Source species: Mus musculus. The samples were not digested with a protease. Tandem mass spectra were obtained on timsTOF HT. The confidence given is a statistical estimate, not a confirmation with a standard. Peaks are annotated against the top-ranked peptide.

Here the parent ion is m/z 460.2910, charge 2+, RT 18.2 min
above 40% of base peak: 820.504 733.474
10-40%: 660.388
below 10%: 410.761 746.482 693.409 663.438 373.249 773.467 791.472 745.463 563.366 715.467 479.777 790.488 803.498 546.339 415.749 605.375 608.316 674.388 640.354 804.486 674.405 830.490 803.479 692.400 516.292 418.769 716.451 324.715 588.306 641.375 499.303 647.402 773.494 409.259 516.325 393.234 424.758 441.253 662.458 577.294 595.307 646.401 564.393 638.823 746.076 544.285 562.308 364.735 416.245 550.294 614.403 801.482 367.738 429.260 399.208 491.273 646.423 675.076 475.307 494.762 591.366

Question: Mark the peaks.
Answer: 563.366 (y4), 733.474 (y6 +AV), 820.504 (y7 +S), 410.761 (y7^2+), 660.388 (b6), 773.467 (b7 +L), 546.339 (y4-17), 716.451 (y6-17), 803.479 (y7-17), 804.486 (y7-17 isotope)

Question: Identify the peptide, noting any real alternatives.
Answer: VSAVRFLK
Posterior probability: 0.99

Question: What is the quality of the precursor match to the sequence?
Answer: The expected m/z is 460.2898, making the error +2.6 ppm.

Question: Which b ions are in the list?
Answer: b6 and b7.

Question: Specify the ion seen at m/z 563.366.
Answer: The ion observed at m/z 563.366 is y4. It represents the last 4 residues (RFLK), charge 1+.

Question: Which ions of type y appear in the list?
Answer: y4, y6 and y7.